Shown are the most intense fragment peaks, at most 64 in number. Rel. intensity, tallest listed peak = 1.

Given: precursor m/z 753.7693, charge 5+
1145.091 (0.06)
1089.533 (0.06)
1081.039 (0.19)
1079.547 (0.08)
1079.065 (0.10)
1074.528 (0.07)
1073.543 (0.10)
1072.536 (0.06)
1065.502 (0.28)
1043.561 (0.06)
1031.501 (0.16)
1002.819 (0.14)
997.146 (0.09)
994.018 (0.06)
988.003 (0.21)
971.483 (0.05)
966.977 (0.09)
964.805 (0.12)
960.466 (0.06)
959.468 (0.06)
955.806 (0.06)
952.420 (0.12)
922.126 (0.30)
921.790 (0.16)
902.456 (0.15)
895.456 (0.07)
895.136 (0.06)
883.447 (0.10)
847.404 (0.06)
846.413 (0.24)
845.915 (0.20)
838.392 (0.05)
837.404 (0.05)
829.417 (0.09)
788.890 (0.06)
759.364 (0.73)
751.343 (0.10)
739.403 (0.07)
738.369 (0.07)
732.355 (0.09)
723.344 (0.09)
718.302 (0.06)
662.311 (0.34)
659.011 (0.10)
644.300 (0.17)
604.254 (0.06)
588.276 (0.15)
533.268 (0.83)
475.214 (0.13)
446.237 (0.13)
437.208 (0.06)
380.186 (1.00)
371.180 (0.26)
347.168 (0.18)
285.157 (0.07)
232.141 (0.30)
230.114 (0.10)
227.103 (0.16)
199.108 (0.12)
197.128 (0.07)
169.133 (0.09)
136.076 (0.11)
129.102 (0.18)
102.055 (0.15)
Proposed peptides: {"YSSHLYSNLPNKATNIEEVKPVYDENPESVDGR": 0.99}
Modified residues: none
Elemental formula: C164H250N44O58
Monoisotopic mass: 3763.7966 Da
Bonds covered: 21 of 32
Protein match: 3-methyl-2-oxobutanoate dehydrogenase (2-methylpropanoyl-transferring) (Celly_2779, F0RB19)
Residues: 440-472
Protein's organism: Cellulophaga lytica
Observed mass: 3763.810 Da
Interpreted peaks:
380.186  y7(2+)
533.268  y5
759.364  y7
662.311  y6
922.126  b24(3+) iso1
232.141  y2
1065.502  b9
371.180  y7-18(2+)
846.413  b15(2+) iso1
845.915  b15(2+)
1081.039  b19(2+)
347.168  y3
644.300  y6-18
1031.501  b18(2+)
921.790  b24(3+)
227.103  int. PE
102.055  imm E
902.456  b16(2+)
588.276  b5
1002.819  b26(3+)
446.237  y4
952.420  b8
964.805  b25(3+)
199.108  int. PE-28
136.076  imm Y
751.343  b6
883.447  b23(3+)
723.344  a6
169.133  int. PV-28
966.977  b17(2+)
197.128  int. PV
738.369  b13(2+)
437.208  y8(2+)
788.890  b14(2+)
1145.091  b20(2+)
718.302  int. PVYDEN
837.404  b15-17(2+)

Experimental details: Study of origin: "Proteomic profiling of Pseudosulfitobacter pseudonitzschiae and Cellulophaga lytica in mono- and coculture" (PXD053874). The study covers Cellulophaga lytica and Pseudosulfitobacter pseudonitzschiae. Experimental condition: material: cells from agar colonies; medium: RMAR agar (1.2% agar). Cleaved with trypsin. Acquisition details: instrument Orbitrap Exploris 480, fragmentation HCD.